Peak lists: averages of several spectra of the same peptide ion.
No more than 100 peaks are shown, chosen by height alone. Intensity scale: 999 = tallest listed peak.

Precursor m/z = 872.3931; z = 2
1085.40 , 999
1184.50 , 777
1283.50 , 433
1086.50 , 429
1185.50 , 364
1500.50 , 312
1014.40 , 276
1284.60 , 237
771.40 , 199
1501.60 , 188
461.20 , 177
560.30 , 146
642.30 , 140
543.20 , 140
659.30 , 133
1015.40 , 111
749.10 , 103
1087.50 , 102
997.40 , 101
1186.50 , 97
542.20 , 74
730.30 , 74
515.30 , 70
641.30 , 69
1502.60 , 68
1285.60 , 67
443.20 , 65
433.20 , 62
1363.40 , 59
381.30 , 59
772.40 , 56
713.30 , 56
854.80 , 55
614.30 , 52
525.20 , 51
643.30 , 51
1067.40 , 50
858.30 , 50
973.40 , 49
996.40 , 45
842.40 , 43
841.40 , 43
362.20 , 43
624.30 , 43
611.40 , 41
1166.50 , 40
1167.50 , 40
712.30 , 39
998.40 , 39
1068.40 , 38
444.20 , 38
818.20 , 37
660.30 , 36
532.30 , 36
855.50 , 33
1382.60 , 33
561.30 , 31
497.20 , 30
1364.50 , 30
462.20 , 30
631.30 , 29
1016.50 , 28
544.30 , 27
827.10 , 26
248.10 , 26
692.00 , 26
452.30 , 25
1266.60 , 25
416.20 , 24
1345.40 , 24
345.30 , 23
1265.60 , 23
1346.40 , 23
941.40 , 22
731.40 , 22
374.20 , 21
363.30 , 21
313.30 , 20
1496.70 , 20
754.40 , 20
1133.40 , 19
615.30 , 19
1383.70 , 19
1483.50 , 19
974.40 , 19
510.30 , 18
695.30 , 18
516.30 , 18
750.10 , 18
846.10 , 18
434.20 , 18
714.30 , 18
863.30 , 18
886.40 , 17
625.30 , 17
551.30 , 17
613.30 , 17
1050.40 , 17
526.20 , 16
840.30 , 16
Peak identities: 248.10 = b2, 362.20 = b3, 381.30 = y3, 433.20 = a4, 443.20 = b4-H2O, 461.20 = b4, 462.20 = b4 isotope, 532.30 = a5, 542.20 = b5-H2O, 543.20 = b5-NH3, 544.30 = b5-NH3 isotope, 560.30 = b5, 561.30 = b5 isotope, 611.40 = y5, 631.30 = a6, 641.30 = b6-H2O, 642.30 = b6-NH3, 643.30 = b6-NH3 isotope, 659.30 = b6, 660.30 = b6 isotope, 712.30 = b7-H2O, 713.30 = b7-NH3, 714.30 = b7-NH3 isotope, 730.30 = b7, 731.40 = b7 isotope, 749.10 = y13++, 771.40 = y6, 772.40 = y6 isotope, 841.40 = b8-NH3, 858.30 = b8, 973.40 = b9, 974.40 = b9 isotope, 996.40 = y8-H2O, 997.40 = y8-NH3, 998.40 = y8-NH3 isotope, 1014.40 = y8, 1015.40 = y8 isotope, 1067.40 = y9-H2O, 1085.40 = y9, 1086.50 = y9 isotope, 1133.40 = b10, 1166.50 = y10-H2O, 1184.50 = y10, 1185.50 = y10 isotope, 1265.60 = y11-H2O, 1266.60 = y11-NH3, 1283.50 = y11, 1284.60 = y11 isotope, 1363.40 = b12, 1364.50 = b12 isotope, 1382.60 = y12, 1383.70 = y12 isotope, 1496.70 = y13, 1500.50 = b13, 1501.60 = b13 isotope
Potential peptides: {"SC(cam)NVVVAQDC(cam)TEHPK": "high, 99%"}
Calculated monoisotopic mass: 1742.7716 Da

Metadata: In terms of species, the sample is from Gallus gallus. Fragmentation technique: CID. MS2 resolution: low (0.5 m/z tolerance).